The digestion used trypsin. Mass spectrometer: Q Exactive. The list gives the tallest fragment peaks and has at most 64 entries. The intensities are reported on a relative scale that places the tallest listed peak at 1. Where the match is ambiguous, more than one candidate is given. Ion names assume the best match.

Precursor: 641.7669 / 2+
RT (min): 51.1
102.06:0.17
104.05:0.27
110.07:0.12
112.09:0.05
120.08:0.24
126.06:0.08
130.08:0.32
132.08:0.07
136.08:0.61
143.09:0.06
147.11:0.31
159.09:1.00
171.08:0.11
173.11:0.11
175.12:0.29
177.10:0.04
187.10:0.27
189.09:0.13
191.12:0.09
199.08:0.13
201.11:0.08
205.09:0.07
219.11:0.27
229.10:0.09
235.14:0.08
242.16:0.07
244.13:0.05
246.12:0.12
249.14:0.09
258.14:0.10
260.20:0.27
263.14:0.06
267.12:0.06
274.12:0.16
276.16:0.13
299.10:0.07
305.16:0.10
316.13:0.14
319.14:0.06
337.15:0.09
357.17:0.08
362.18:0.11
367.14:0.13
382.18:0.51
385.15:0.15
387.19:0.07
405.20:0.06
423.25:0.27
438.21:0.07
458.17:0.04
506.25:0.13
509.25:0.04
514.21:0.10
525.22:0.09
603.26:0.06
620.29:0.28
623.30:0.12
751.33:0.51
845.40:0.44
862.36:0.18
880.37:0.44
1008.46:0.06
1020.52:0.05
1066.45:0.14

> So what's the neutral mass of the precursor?
Taking the proton mass 1.00728 off the m/z and then multiplying by 2 gives 1281.519 Da.

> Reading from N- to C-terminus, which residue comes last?
It is lysine (K).

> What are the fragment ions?
147.11: y1
276.16: y2
405.20: y3
506.25: y4
620.29: y5
751.33: y6
880.37: y7
1066.45: y8
258.14: y2-H2O
387.19: y3-H2O
603.26: y5-NH3
862.36: y7-H2O
525.22: y8-NH3++
385.15: b3-H2O
102.06: a1
189.09: a2
104.05: imm(M)
159.09: imm(W)

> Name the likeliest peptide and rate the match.
1. ESWEMNTEEK: 0.99

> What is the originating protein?
peptidylprolyl isomerase (FKBP4, A0A3Q2U9P1), residues 250 to 259; it is shared, with other genes numbering 1.